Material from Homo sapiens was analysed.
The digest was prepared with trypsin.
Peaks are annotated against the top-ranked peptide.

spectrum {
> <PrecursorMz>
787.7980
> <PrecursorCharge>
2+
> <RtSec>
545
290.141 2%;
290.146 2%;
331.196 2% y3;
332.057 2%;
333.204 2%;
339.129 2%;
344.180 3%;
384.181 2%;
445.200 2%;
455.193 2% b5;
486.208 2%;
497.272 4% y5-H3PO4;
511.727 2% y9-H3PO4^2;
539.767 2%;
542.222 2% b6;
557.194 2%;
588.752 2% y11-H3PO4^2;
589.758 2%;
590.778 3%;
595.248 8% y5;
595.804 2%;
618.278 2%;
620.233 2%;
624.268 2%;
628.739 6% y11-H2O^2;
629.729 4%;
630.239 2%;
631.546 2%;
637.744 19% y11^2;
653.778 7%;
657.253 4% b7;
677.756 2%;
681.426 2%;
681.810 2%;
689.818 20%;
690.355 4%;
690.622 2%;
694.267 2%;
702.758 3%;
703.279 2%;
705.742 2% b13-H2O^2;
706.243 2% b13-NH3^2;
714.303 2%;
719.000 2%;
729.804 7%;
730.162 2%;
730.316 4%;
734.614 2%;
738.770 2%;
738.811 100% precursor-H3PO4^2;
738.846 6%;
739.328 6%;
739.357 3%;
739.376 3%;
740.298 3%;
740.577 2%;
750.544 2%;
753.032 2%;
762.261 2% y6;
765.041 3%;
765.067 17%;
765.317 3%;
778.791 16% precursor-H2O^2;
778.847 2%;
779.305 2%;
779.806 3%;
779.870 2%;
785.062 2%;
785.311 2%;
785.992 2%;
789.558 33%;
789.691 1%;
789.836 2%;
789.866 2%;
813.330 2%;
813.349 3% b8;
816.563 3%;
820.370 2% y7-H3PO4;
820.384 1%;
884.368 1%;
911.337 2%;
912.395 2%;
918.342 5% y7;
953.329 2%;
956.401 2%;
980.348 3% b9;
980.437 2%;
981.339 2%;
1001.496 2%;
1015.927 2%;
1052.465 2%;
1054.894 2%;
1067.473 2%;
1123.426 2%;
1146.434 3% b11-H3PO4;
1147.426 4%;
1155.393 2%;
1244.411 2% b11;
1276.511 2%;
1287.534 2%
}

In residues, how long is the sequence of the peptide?
14 amino acid residues.

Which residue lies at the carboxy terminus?
Lysine, i.e. K.

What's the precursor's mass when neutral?
1573.581 Da = 2 × (m/z − 1.00728).

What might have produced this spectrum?
1. GNEPGSDRS(ph)PS(ph)PSK (high, 95%)